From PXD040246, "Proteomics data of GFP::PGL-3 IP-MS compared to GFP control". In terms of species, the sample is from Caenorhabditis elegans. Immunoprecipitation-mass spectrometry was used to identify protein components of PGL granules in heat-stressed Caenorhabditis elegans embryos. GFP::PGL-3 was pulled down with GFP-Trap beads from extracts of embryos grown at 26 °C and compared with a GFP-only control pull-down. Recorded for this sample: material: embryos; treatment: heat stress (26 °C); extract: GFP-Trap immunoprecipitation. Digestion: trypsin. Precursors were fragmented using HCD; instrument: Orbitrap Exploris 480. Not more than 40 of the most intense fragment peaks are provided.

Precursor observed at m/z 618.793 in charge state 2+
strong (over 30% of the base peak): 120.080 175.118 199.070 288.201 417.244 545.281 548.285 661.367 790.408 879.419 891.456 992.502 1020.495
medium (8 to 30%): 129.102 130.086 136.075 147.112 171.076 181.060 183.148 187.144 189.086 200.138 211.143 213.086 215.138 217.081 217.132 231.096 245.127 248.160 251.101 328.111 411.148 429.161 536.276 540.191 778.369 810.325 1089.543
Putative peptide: ESETELMELR
Assignment confidence: 99%
Formula: C50H85N13O21S | Calculated monoisotopic mass: 1235.5704 Da | Bond coverage: 8 of 9 | Source protein: Ectopic P granules protein 2 (epg-2, Q95XR4) | Location: 363-372 | Neutral mass: 1235.571 Da
Fragment assignments:
175.118  y1
189.086  a2
199.070  b2-H2O
213.086  int(ET-H2O)
217.081  b2
231.096  int(ET)
288.201  y2
328.111  b3-H2O
417.244  y3
429.161  b4-H2O
548.285  y4
661.367  y5
790.408  y6
891.456  y7
1020.495  y8